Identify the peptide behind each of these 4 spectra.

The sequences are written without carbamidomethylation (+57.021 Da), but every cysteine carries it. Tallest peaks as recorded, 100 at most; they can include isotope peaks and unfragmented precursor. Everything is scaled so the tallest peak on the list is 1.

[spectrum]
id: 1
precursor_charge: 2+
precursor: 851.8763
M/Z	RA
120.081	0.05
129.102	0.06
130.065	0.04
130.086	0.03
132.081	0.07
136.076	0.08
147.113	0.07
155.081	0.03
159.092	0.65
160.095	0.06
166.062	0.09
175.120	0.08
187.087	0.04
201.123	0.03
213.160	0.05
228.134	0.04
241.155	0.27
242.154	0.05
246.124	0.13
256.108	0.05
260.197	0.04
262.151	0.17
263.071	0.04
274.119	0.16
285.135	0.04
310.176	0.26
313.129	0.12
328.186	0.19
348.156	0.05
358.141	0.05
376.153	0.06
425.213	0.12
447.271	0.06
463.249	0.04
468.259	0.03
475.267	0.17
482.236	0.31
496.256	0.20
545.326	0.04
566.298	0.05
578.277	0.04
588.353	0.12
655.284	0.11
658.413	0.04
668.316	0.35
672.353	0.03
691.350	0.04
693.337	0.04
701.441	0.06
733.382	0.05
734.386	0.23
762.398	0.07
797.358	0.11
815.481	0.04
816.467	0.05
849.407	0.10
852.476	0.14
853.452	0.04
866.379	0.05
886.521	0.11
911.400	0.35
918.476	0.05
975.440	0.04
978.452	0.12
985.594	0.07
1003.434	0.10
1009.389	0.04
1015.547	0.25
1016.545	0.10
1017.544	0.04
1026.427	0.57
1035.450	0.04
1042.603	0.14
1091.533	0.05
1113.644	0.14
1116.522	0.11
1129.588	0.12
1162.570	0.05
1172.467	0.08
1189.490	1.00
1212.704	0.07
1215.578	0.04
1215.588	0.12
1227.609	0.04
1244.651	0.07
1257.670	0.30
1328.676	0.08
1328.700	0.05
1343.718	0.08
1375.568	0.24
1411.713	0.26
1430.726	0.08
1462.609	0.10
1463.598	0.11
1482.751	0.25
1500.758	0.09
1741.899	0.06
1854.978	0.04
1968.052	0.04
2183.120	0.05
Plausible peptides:
1. (fo)-LVSWYDNEWGYSR [85%]
Interpreted peaks:
136.076: imm Y
159.092: imm W
160.095: imm W M+1
175.120: y1
213.160: a2
241.155: b2
246.124: int SW-CO
256.108: int SW-H2O
262.151: y2
274.119: int SW
310.176: b3-H2O
328.186: b3
425.213: y3
482.236: y4
496.256: b4-H2O
668.316: y5
797.358: y6
911.400: y7
1026.427: y8
1035.450: b8
1172.467: y9-NH3
1189.490: y9
1375.568: y10
1462.609: y11

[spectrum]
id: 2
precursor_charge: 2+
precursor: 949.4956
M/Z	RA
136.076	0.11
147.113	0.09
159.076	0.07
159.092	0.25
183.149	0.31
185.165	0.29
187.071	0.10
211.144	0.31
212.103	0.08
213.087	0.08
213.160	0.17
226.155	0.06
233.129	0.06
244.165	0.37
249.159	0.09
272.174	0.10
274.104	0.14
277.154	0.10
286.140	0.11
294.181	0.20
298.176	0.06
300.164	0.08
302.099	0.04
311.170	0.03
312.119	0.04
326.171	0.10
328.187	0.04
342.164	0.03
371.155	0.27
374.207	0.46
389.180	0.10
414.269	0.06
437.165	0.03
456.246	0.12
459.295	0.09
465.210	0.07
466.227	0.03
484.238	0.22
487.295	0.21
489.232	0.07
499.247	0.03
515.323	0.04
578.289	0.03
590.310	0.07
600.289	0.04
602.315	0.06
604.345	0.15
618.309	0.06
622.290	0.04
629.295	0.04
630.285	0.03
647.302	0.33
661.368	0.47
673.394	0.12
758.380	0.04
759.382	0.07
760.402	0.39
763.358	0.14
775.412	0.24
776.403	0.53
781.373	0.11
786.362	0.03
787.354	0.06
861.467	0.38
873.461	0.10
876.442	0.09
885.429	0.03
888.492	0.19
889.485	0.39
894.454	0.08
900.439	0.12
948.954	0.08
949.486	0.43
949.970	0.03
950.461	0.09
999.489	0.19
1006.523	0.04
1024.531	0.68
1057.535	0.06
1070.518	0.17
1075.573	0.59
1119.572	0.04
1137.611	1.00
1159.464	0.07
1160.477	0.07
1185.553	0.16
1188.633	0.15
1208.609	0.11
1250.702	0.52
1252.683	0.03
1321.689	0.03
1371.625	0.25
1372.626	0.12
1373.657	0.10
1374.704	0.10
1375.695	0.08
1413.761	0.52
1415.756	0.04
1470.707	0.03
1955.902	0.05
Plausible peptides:
1. SADPIYIIYTSGTTGLPK via the M+1 peak [99%]
Interpreted peaks:
136.076: imm Y
147.113: y1
159.076: b2
226.155: y2-H2O
244.165: y2
274.104: b3
326.171: int DPI
371.155: b4
374.207: int PIY
414.269: y4
456.246: a5
466.227: b5-H2O
484.238: b5
487.295: int PIYI
489.232: int DPIY
515.323: y5
629.295: b6-H2O
647.302: b6
673.394: y7
861.467: y9
873.461: b8
1006.523: y10-H2O
1024.531: y10
1119.572: b10-H2O
1137.611: y11
1250.702: y12
1413.761: y13

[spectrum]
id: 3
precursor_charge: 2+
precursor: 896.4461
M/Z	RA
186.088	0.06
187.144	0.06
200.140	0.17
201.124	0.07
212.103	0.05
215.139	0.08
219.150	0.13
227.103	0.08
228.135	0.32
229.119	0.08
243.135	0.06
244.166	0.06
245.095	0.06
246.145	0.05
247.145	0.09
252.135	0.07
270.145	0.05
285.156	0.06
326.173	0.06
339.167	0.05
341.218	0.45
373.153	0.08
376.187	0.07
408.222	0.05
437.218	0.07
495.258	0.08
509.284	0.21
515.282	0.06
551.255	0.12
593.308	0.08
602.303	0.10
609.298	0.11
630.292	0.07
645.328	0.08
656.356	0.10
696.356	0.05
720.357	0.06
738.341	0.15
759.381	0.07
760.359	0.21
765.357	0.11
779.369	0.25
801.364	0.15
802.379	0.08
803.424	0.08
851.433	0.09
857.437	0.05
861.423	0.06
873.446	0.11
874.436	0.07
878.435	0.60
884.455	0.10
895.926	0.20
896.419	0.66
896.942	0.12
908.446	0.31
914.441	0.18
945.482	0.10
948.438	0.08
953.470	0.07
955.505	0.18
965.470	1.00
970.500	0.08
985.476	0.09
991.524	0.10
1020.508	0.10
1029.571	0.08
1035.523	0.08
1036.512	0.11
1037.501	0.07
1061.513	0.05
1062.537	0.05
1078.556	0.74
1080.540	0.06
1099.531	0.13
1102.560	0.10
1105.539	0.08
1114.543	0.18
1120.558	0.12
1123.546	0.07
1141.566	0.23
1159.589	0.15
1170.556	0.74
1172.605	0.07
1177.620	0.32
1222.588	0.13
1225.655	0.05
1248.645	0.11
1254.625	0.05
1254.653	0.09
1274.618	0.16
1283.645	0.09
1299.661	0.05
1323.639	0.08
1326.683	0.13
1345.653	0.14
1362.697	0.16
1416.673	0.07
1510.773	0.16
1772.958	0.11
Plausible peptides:
1. FVEAADGFAEVFPQHK [90%]
Interpreted peaks:
219.150: a2
247.145: b2
376.187: b3
509.284: y4
656.356: y5
884.455: y7
955.505: y8
1102.560: y9
1141.566: y10-H2O
1159.589: y10
1274.618: y11
1345.653: y12
1416.673: y13

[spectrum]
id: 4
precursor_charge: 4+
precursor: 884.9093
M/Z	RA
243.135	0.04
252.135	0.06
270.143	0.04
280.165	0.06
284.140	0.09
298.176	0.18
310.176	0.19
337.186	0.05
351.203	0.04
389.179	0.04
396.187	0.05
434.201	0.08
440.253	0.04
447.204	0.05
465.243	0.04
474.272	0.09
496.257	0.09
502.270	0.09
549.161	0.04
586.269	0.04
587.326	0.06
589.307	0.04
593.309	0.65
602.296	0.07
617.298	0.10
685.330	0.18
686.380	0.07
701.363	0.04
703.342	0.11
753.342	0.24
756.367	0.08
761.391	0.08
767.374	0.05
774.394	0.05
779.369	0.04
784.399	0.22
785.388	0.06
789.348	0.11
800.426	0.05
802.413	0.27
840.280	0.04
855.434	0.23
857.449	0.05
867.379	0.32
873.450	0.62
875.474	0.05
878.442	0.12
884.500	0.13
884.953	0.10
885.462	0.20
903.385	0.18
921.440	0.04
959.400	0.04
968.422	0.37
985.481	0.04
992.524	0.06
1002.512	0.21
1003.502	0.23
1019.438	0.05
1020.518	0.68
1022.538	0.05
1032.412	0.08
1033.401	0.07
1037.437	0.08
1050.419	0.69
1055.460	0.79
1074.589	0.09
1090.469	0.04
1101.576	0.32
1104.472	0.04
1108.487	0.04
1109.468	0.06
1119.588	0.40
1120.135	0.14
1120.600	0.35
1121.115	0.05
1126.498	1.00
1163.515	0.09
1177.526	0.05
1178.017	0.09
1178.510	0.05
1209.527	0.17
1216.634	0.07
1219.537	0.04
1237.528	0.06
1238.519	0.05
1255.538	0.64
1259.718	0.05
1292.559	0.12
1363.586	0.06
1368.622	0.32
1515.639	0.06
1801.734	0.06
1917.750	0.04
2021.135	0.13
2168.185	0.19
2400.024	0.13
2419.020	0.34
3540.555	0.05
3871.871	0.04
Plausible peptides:
1. VGYNPATVAFVPISGFN(deam)GDNM(ox)LEASTNCPWYK [90%]
Interpreted peaks:
243.135: int LE
252.135: int PAT-H2O
270.143: int PAT
280.165: int PIS-H2O
284.140: int PW
298.176: int PIS
310.176: y2
434.201: b4
440.253: int PATVA
447.204: int PWY
496.257: y3
502.270: int PISGF
593.309: y4
602.296: b6
685.330: b7-H2O
703.342: b7
753.342: y5
784.399: b8-H2O
785.388: b8-NH3
802.413: b8
855.434: b9-H2O
867.379: y6
873.450: b9
968.422: y7
992.524: a10
1002.512: b10-H2O
1003.502: b10-NH3
1020.518: b10
1032.412: y17++
1037.437: y8-H2O
1055.460: y8
1101.576: b11-H2O
1104.472: y19++
1108.487: y9-H2O
1109.468: y9-NH3
1119.588: b11
1120.600: b11 M+1
1126.498: y9
1177.526: y21-CH4SO++
1209.527: y21++
1216.634: b12
1237.528: y10-H2O
1255.538: y10
1368.622: y11
1515.639: y12
1801.734: y15
2400.024: y21-H2O

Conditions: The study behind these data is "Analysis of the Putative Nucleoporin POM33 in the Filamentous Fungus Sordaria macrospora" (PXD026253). The sample is from Sordaria macrospora. Mycelium grown 3 d in liquid BMM; anti-TagRFP-T immunoprecipitation on Protein G Dynabeads; SDS-PAGE, lanes cut into 4 pieces, tryptic in-gel digestion, C18 StageTips; nanoLC C18 94 min gradient, Q Exactive HF, top10 HCD DDA; MaxQuant LFQ. The proteins were cleaved with trypsin. Acquired on Q Exactive HF. Processing: isotope clusters collapsed and converted to charge 1; other peaks left as measured.